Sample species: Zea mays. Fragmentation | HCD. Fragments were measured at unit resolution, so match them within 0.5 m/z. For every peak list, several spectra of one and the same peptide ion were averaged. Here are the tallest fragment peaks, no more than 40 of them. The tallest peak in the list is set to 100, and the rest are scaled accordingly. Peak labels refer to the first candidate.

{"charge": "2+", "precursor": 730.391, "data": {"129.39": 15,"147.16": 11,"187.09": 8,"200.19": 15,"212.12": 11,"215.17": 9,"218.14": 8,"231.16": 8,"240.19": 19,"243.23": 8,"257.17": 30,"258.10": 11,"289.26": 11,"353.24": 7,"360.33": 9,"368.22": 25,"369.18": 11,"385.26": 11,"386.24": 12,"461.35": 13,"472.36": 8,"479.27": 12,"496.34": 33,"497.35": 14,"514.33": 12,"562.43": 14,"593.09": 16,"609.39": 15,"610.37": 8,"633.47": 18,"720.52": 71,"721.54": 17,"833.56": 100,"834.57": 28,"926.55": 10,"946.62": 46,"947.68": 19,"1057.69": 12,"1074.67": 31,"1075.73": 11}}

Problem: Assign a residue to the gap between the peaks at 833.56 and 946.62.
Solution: For a gap of 113.06, the match is leucine or isoleucine (L/I), with residue mass 113.08.

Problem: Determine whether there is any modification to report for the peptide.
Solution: Negative.

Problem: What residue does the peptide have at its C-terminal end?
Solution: Lysine, K.

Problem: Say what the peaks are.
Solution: 147.16: y1 +K, 218.14: y2 +A, 289.26: y3 +A, 360.33: y4 +A, 461.35: y5 +T, 562.43: y6 +T, 633.47: y7 +A, 720.52: y8 +S, 833.56: y9 +I, 946.62: y10 +I, 1074.67: y11 +Q, 187.09: b2 +EG, 386.24: b4 +AQ, 514.33: b5 +Q, 200.19: y2-H2O, 1057.69: y11-NH3, 593.09: y12-H2O++, 240.19: b3-H2O, 368.22: b4-H2O, 496.34: b5-H2O, 609.39: b6-H2O, 834.57: y9 13C, 947.68: y10 13C, 1075.73: y11 13C

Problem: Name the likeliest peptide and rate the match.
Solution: EGAQQIISATTAAAK
Assignment confidence: confident, 99%

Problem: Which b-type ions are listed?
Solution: b2, b4 and b5.

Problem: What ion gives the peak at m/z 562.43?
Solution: The peak at m/z 562.43 is assigned to y6, which represents the last 6 residues (TTAAAK), charge 1+.

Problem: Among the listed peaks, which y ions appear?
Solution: y1, y2, y3, y4, y5, y6, y7, y8, y9, y10 and y11.

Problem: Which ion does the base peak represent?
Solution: Peak m/z 833.56 -> y9: the last 9 residues (ISATTAAAK), charge 1+.